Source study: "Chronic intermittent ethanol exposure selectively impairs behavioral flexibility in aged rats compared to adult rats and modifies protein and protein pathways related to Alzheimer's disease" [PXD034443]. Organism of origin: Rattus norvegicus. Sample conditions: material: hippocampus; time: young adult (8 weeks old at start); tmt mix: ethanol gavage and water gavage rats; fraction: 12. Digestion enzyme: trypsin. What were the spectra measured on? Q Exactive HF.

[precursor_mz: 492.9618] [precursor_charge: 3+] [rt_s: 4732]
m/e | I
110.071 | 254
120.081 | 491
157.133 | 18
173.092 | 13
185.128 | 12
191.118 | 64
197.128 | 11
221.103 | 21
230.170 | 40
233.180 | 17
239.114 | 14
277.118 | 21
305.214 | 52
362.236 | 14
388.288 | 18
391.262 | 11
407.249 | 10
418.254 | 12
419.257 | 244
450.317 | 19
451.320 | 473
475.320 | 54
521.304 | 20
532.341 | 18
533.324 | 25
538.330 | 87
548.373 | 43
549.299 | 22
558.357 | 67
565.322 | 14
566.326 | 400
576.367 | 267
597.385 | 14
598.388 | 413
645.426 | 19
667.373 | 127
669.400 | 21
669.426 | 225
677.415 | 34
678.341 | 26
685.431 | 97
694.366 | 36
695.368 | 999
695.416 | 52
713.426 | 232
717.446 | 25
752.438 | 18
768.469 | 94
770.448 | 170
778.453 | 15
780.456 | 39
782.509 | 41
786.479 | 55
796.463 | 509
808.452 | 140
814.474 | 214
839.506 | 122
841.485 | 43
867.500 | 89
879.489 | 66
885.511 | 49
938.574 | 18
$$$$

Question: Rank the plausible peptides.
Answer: (tmtpro)-NFEIAFK(tmtpro)
Match confidence: 0.99

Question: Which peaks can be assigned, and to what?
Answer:
120.081 → immonium F
157.133 → internal IA-CO
185.128 → internal IA
277.118 → internal FE
305.214 → intact tag
391.262 → a1
419.257 → b1
451.320 → y1
521.304 → y6-NH3^2+
538.330 → a2
549.299 → b2-NH3
566.326 → b2
598.388 → y2
667.373 → a3
669.426 → y3
678.341 → b3-NH3
695.368 → b3
780.456 → a4
782.509 → y4
808.452 → b4
879.489 → b5

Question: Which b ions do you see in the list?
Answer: b1, b2, b3, b4 and b5.

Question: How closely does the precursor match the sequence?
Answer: The calculated value is m/z 492.9617, and the resulting error is +0.2 ppm.

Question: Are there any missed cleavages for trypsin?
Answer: The peptide contains none.

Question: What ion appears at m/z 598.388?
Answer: You are looking at y2 at m/z 598.388, which corresponds to the last 2 residues (FK), charge 1+.